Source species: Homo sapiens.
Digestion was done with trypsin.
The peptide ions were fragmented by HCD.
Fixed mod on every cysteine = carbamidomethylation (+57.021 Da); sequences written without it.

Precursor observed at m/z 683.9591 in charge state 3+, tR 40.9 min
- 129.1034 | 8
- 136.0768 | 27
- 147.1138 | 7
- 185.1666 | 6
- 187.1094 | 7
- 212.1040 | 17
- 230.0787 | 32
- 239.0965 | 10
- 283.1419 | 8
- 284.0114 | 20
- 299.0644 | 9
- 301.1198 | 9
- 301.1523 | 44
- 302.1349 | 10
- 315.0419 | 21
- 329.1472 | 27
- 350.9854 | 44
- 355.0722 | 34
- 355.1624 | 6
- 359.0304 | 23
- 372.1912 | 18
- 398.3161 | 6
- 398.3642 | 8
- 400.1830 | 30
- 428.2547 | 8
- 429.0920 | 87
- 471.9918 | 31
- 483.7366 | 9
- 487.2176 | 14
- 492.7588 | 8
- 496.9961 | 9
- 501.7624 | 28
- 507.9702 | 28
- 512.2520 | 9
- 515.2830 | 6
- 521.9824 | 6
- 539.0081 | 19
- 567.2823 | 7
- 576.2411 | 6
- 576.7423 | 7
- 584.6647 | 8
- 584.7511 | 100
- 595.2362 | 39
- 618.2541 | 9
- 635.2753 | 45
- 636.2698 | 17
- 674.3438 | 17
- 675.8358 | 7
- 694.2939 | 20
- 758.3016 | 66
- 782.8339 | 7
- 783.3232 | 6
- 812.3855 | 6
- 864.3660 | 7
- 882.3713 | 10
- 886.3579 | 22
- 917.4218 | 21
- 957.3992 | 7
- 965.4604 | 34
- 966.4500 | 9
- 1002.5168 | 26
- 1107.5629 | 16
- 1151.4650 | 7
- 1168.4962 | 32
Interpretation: GGDVASMYTPNAQYCQ(deam)MR
Estimated confidence: 99%
Precursor mass error: +8.0 ppm; Taxon: Homo sapiens
Peak identities:
* 595.2362 = y4
* 758.3016 = y5
* 886.3579 = y6
* 957.3992 = y7
* 1168.4962 = y9
* 584.7511 = y9(2+)
* 635.2753 = y10(2+)
* 230.0787 = b3
* 329.1472 = b4
* 400.1830 = b5
* 487.2176 = b6
* 618.2541 = b7
* 882.3713 = b9
* 1151.4650 = y9-NH3
* 576.2411 = y9-NH3(2+)
* 864.3660 = b9-H2O
* 301.1523 = a4
* 372.1912 = a5
* 283.1419 = internal PNA
* 136.0768 = Imm-Y
* 576.7423 = y9-NH3(2+) isotope